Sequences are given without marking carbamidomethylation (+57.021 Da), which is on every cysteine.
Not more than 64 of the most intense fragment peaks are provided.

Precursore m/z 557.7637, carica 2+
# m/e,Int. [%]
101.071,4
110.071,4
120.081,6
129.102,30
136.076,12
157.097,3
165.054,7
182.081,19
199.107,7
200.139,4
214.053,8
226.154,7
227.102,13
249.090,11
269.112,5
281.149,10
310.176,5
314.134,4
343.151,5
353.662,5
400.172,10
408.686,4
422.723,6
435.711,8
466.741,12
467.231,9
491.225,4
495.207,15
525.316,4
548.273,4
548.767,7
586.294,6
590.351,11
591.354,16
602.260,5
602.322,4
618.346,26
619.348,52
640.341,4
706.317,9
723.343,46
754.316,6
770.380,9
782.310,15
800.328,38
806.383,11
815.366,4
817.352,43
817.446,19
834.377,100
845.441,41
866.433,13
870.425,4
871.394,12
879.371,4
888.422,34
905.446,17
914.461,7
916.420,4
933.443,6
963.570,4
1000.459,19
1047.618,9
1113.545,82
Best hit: TM(ox)NKTNQVY, near certain
Calculated mass: 1113.5125 Da
Precursor error: +0.3 ppm
Cleavages seen: 5 of 8
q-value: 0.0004
From protein: DNA excision repair protein ERCC-6-like 2 (ERCC6L2, Q5T890)
Protein positions: 1019-1027
Observed mass: 1113.513 Da
Order taken from the database: T1-M2, N3-K4, T5-N6
Interpreted peaks:
101.071: imm Q
136.076: imm Y
182.081: y1
249.090: b2
281.149: y2
353.662: b6^2+
408.686: b7-18^2+
491.225: b4
706.317: b6
770.380: b7-64
806.383: a7
817.352: b7-17
834.377: b7
866.433: y7
905.446: a8
916.420: b8-17
933.443: b8

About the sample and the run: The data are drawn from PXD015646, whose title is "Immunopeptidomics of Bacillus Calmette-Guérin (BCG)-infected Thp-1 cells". Prep note: protease digestion skipped. These spectra were measured on Orbitrap Fusion Lumos.